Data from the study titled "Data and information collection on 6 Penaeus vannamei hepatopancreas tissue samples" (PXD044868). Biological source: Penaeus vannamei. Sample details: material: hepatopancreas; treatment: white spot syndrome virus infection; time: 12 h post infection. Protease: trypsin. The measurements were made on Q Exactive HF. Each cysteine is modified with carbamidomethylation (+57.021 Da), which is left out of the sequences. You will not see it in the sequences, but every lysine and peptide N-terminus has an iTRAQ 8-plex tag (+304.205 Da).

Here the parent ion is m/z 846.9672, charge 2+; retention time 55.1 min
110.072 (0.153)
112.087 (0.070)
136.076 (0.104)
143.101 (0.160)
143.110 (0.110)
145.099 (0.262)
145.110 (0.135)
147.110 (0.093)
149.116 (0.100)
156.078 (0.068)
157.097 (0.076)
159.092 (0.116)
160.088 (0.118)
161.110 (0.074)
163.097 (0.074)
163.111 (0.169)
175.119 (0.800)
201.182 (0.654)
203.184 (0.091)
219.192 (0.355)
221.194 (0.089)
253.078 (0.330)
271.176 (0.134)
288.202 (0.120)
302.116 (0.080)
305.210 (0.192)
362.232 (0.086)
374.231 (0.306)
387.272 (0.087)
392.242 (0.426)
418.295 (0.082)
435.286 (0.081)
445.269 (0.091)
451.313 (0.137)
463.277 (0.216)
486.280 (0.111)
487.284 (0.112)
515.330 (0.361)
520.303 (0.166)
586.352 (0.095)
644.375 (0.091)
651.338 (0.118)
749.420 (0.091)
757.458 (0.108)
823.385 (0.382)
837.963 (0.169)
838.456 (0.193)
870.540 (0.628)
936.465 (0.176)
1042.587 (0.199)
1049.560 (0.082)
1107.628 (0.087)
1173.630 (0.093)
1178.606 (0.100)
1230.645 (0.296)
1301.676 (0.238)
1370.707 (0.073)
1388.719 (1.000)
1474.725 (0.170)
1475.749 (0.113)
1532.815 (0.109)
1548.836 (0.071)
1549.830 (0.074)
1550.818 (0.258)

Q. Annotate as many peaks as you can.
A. 112.087 [imm. R-NH3] | 175.119 [y_1+] | 271.176 [y_2-NH3+] | 288.202 [y_2+] | 305.210 [whole tag] | 387.272 [y_3+] | 392.242 [b_1+] | 435.286 [a_2+] | 445.269 [b_2-H2O+] | 463.277 [b_2+] | 515.330 [y_4+] | 520.303 [b_3+] | 644.375 [y_5+] | 651.338 [b_4+] | 757.458 [y_6+] | 823.385 [b_6+] | 837.963 [p-H2O++] | 838.456 [p-NH3++] | 870.540 [y_7+] | 936.465 [b_7+] | 1042.587 [y_9+] | 1049.560 [b_8+] | 1173.630 [y_10+] | 1178.606 [b_9+] | 1230.645 [y_11+] | 1301.676 [y_12+] | 1388.719 [b_11-NH3+]

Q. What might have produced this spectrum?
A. SAGMGDILEQVLR
How sure: almost certain